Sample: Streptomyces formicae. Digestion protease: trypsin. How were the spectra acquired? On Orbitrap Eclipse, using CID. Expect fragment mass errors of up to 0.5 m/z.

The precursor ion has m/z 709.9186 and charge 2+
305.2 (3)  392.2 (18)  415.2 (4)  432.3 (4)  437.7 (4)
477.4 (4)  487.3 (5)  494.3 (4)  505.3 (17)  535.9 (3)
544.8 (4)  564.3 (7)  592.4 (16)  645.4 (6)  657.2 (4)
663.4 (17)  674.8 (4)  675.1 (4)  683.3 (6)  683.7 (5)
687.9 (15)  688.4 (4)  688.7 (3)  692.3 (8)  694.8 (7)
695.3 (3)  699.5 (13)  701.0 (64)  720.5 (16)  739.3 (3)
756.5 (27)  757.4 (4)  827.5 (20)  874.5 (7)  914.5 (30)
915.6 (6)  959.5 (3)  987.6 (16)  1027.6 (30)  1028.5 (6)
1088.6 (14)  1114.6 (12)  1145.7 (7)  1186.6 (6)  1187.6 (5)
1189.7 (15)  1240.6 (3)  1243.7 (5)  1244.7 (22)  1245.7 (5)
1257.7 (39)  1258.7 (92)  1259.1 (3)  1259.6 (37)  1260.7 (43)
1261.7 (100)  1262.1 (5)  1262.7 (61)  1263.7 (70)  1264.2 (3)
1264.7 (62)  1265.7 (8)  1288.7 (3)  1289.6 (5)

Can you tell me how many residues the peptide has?
Number of residues: 12.

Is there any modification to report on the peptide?
The answer is yes: a TMTpro tag on the N-terminus.

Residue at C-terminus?
R = arginine.

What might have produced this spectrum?
[TMTpro]-SLSAGPGLTGVR [99%]

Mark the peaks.
432.3: y4, 699.5: y7, 756.5: y8, 827.5: y9, 914.5: y10, 1027.6: y11, 392.2: b1, 505.3: b2, 592.4: b3, 663.4: b4, 720.5: b5, 874.5: b7, 987.6: b8, 1088.6: b9, 1145.7: b10, 1244.7: b11, 415.2: y4-NH3, 487.3: b2-H2O, 645.4: b4-H2O, 477.4: a2, 564.3: a3, 692.3: a5, 701.0: precursor-H2O++, 757.4: y8 isotope, 915.6: y10 isotope, 1028.5: y11 isotope, 1245.7: b11 isotope